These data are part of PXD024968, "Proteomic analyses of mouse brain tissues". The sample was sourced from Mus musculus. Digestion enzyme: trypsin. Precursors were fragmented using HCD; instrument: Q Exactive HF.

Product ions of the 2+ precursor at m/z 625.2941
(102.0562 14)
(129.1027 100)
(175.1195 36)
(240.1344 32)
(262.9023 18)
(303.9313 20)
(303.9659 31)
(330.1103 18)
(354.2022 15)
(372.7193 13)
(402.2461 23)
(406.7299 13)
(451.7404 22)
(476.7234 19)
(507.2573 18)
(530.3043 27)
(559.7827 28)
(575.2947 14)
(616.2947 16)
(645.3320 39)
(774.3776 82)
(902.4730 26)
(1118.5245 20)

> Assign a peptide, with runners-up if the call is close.
MSEKEDQVQR
Match confidence: high, 99%

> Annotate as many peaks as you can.
102.0562 imm. E, 175.1195 y1, 330.1103 b3-H2O, 402.2461 y3, 451.7404 y7^2, 507.2573 y8-H2O^2, 530.3043 y4, 559.7827 y9^2, 616.2947 precursor-H2O^2, 645.3320 y5, 774.3776 y6, 902.4730 y7

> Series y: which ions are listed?
y1, y3, y4, y5, y6, y7 and y9.